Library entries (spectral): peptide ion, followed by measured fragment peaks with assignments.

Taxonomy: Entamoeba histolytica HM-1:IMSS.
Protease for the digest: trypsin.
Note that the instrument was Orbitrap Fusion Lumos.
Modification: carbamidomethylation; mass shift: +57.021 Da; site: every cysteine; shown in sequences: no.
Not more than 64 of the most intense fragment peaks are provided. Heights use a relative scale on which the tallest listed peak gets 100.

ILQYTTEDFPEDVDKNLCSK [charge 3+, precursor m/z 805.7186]
173.129 9
175.119 29
185.092 10 int. TT-H2O
187.144 8
199.180 79 a2
203.103 14 int. TT
213.087 8 int. TE-H2O
215.139 9
216.098 9
227.176 40 b2
230.114 15
231.098 10 int. TE
234.145 25 y2
242.150 29 int. LQ
244.093 11
244.214 40
246.125 8
247.108 22
264.134 18 int. QY-CO
292.130 15 int. QY
300.203 16
342.130 13 int. PED
346.124 23 int. TED
355.234 33 b3
376.151 7
393.177 7 int. QYT
394.176 23 y3
447.171 14 int. TTED
459.188 9
507.260 8 y4
556.225 11 int. PEDVD
590.807 11
600.294 7
610.236 8
621.304 15 y5
652.811 57 y11²⁺
714.290 9
718.654 9
724.323 13
726.346 31 y12²⁺
726.846 32 y12²⁺ isotope
749.395 26 y6
783.856 17 y13²⁺
807.406 9
839.375 10 y14-H2O²⁺
848.380 13 y14²⁺
864.424 19 y7
867.346 8
868.452 13
898.905 20 y15²⁺
949.426 26 y16²⁺
963.494 17 y8
1030.961 22 y17²⁺
1078.521 19 y9
1083.557 10
1086.476 14 y18-NH3²⁺
1086.977 23 y18-NH3²⁺ isotope
1180.608 18
1207.566 16 y10
1237.629 19
1287.597 8 y11-NH3
1304.615 100 y11
1451.683 17 y12
1566.711 12 y13
Est. probability: 99%

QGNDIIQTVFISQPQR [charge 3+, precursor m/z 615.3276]
155.118 10
157.133 7
173.128 19
175.119 30 y1
183.077 13
183.113 8
185.165 11
187.144 26
197.128 9
199.181 89
200.139 34
201.124 22
212.103 18
215.139 25
223.108 12
227.175 76
228.134 12
233.165 18
242.150 10
243.133 13
244.213 51
249.159 9
258.108 7
296.196 10
300.203 34
311.171 8
316.186 8
325.186 9
340.259 18
383.203 21 y3-NH3
398.130 13 b4-NH3
400.231 30 y3
415.156 8 b4
426.715 18
483.220 7
494.295 10
511.215 14 b5-NH3
528.241 23 b5
528.289 8 y4
623.317 8 b6-H2O
624.300 9 b6-NH3
641.323 14 b6
688.387 20
689.389 28
728.404 44 y6
746.389 8
775.419 29
776.421 36
803.462 12
846.420 13
846.925 17
852.420 16 b8-H2O
875.472 100 y7
888.502 17
889.506 40
902.967 10
951.490 30 b9-H2O
974.541 14 y8
988.519 10
1001.585 15
1002.589 57
1008.503 8
1019.516 8
1075.588 12 y9
Est. probability: 99%

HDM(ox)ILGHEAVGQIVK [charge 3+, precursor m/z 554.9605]
151.063 12
157.097 14
167.093 12
169.097 17
175.119 34
186.087 11
187.144 16
199.181 28
201.123 13
214.053 15
215.139 12
232.141 61
240.134 26
244.213 33
246.181 36 y2
253.093 31 b2
258.145 13
295.154 13
300.203 15
343.235 12
364.696 15
378.694 14
383.134 27
396.695 51
400.129 15 b3
410.692 44 b7²⁺
443.215 13
460.241 10
461.213 14
475.214 51 b8²⁺
478.732 13
480.187 100
490.779 15 y9²⁺
510.732 75 b9²⁺
513.212 15 b4
522.297 10
525.304 20
533.626 31 parent-CH4SO³⁺
544.345 27 y5
546.259 11
560.266 37 b10²⁺
571.357 20
572.359 30
588.776 28 b11²⁺
589.302 38
597.290 48
619.320 23 b6-CH4SO
620.806 22
626.296 16 b5
638.807 24
643.414 23 y6
652.806 76 b12²⁺
664.331 13
683.317 41 b6
714.451 51 y7
731.408 11
742.464 14
818.403 11
843.493 43 y8
857.490 48
859.496 54
868.369 15
882.401 18
939.402 21
Est. probability: 99%

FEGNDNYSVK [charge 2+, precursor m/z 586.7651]
129.102 27 y1-H2O
130.086 13 y1-NH3
136.075 7 Imm-Y
147.113 29 y1
169.061 2
175.119 4
185.128 4
186.091 12
204.102 2
209.092 2
213.123 48
213.159 3
226.119 7
228.134 6
230.077 3 int. ND
231.113 3
243.145 3
244.129 11
244.213 8
246.181 6 y2
249.123 100 a2
261.156 45
277.118 32 b2
283.104 2
298.212 6
300.203 7
326.207 21
327.204 6
328.186 3
333.213 23 y3
334.139 4 b3
339.203 3
347.135 2
357.213 6
374.239 23
397.292 2
401.141 3 int. GNDN
462.162 2
473.308 9
496.277 10 y4
519.183 3
547.179 2
552.206 2
564.205 5
569.328 5
599.172 2
610.319 14 y5
616.201 2
634.210 3
651.235 2
675.236 2
698.238 2
715.267 5
725.345 10 y6
732.294 4
733.281 2
750.307 2
839.388 7 y7
861.361 2
878.397 4 y8-H2O
879.387 7 y8-NH3
896.409 92 y8
1007.440 10 y9-H2O
1025.452 25 y9
Est. probability: 99%

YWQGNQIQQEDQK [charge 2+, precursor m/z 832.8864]
159.092 18 Imm-W
170.060 4
187.086 7
191.082 45
221.128 10
227.103 14
249.124 4
257.161 5 y2-H2O
258.145 13 y2-NH3
260.197 4
275.171 16 y2
283.104 5
298.119 6
300.130 9 int. QGN
300.203 3
315.145 7
322.155 41 a2
333.187 5
350.150 27 b2
362.171 5
390.166 39
390.198 12 y3
411.163 9
411.223 6
423.260 18
475.255 10
478.210 5 b3
479.226 4
501.194 4 int. QQED
503.251 20
519.242 11 y4
524.245 6
541.274 4
546.292 12
574.287 28
616.333 4
630.272 6 y5-NH3
642.351 4
647.300 14 y5
649.356 100
649.811 4
659.375 8
687.370 18
720.394 11
738.362 3
757.347 6 y6-H2O
758.330 16 y6-NH3
769.391 7
775.358 19 y6
780.361 4
802.359 4
888.442 15 y7
952.493 4
1016.498 9 y8
1081.537 5
1130.540 7 y9
1145.535 4
1170.538 6 y10-NH3
1187.565 32 y10
1216.574 4
1281.572 4
1297.613 4 y11-H2O
1298.603 18 y11-NH3
1315.623 12 y11
Est. probability: 99%

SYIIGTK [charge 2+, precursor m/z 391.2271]
83.060 14
84.044 10
84.081 32 Imm-K-NH3
86.060 5
86.096 79 Imm-L/I
87.055 5
102.055 8
110.071 4
113.071 16
120.081 61
129.102 50 y1-H2O
130.086 31 y1-NH3
131.081 46
136.076 53 Imm-Y
141.066 5
147.113 70 y1
149.023 100
159.076 30
167.034 16
175.119 6
178.086 7
186.124 4
187.144 6
199.181 6
203.066 4
215.139 9
217.133 17
221.145 7
223.108 100 a2
227.175 4
235.108 10
243.134 4
244.213 21
245.128 12
248.160 10 y2
249.124 4
251.103 20 b2
256.093 7
260.197 21
262.139 10
263.102 9
294.181 14
300.203 13
305.182 29 y3
346.140 15
350.135 6
361.244 15
364.151 15
397.292 4
409.208 9
418.266 25 y4
433.172 16
451.183 13
459.225 4
471.227 5
508.313 26
531.350 42 y5
538.346 7
543.326 4
546.256 5
623.339 43
667.387 5
692.358 7
710.371 54
Est. probability: 98%